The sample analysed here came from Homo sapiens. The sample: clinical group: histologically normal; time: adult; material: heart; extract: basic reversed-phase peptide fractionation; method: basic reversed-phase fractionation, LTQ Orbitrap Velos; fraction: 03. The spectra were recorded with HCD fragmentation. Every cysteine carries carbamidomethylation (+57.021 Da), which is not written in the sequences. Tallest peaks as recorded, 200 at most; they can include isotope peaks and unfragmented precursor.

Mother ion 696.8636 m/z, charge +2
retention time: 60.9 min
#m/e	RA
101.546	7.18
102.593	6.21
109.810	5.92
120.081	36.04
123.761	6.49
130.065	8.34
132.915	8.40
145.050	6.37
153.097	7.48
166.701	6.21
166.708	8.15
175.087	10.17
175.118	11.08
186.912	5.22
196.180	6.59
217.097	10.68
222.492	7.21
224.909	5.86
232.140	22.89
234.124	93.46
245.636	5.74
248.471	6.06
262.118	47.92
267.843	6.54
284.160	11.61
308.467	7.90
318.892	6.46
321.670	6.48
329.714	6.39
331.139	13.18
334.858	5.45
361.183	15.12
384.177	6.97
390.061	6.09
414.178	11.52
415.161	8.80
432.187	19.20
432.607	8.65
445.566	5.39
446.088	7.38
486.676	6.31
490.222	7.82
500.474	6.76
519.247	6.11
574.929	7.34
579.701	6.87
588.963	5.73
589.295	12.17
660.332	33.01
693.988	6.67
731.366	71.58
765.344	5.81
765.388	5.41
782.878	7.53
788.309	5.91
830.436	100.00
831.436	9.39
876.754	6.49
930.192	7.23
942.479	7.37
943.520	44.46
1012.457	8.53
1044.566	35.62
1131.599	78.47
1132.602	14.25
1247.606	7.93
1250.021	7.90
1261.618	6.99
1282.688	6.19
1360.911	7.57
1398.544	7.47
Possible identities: {"NFSTIVAAVEEGR": "99%"}
Modified residues: none; Backbone bonds with an ion: 11 of 12; Stretches of unproven order: N1-F2
Fragment matches:
120.081	immonium F
175.118	y1
232.140	y2
234.124	a2
262.118	b2
331.139	b3-H2O
361.183	y3
432.187	b4-H2O
490.222	y4
589.295	y5
660.332	y6
731.366	y7
830.436	y8
831.436	y8 isotope
943.520	y9
1044.566	y10
1131.599	y11
1132.602	y11 isotope